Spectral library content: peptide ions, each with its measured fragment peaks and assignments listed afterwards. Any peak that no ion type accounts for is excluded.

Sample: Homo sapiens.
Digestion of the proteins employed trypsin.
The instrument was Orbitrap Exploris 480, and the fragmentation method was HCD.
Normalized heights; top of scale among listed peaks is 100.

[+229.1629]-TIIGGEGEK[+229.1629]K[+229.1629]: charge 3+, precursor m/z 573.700
230.17	100	intact tag
331.22	26	b1
367.27	12	y2²⁺
376.28	22	y1
444.31	23	b2
460.31	15	y4²⁺
557.39	13	b3
567.69	20	p-H2O³⁺
581.85	28	y7²⁺
638.39	31	y8²⁺
672.41	8	b9²⁺
694.94	20	y9²⁺
1162.69	14	y7
Certainty: 0.99